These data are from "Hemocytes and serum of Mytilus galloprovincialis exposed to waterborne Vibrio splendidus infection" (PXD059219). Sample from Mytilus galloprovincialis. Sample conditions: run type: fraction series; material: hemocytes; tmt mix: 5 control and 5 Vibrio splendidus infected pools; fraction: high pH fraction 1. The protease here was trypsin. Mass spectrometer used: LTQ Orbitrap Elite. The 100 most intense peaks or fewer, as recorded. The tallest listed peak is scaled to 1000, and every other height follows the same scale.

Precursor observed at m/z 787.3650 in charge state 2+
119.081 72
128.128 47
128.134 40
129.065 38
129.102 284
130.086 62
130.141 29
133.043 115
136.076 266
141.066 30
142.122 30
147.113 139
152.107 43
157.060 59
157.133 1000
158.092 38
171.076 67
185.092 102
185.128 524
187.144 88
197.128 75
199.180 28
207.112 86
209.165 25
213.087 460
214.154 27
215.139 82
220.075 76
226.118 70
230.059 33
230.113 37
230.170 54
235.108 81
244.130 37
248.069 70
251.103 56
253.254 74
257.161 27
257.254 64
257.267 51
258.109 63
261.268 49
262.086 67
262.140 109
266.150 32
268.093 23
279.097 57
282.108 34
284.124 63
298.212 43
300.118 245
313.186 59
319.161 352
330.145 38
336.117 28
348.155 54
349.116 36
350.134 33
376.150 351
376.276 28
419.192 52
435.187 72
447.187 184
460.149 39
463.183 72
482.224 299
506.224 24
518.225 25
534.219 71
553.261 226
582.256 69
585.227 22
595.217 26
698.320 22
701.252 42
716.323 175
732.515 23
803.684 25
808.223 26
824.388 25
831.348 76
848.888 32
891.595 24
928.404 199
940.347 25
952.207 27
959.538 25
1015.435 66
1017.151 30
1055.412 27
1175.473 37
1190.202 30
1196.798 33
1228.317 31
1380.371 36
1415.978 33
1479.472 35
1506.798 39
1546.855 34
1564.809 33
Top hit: AILTC[+57.0215]SPDYAYGDK
Probability correct: 99%
PTMs: carbamidomethylation on C5 | Error: +1.5 ppm | Intensity explained: 73% | Stretches of unproven order: A1-I2
Interpreted peaks:
mz,ion
147.11,y1+
262.14,y2+
319.16,y3+
482.22,y4+
553.26,y5+
716.32,y6+
831.35,y7+
928.40,y8+
1015.44,y9+
1175.47,y10+
185.13,b2+
298.21,b3+
129.10,y1-H2O+
130.09,y1-NH3+
244.13,y2-H2O+
698.32,y6-H2O+
157.13,a2+
185.09,internal-SP
187.14,internal-LT-CO
197.13,internal-LT-H2O
207.11,internal-YA-CO
213.09,internal-PD
215.14,internal-LT
220.08,internal-C[+57.0215]S-CO
230.06,internal-C[+57.0215]S-H2O
235.11,internal-YA
248.07,internal-C[+57.0215]S
251.10,internal-DY-CO
262.09,internal-TC[+57.0215]
279.10,internal-DY
282.11,internal-SPD-H2O
300.12,internal-SPD
336.12,internal-YGD
349.12,internal-TC[+57.0215]S
350.13,internal-DYA
376.15,internal-PDY
447.19,internal-PDYA
460.15,internal-C[+57.0215]SPD
463.18,internal-SPDY
133.04,immonium C(cam)
136.08,immonium Y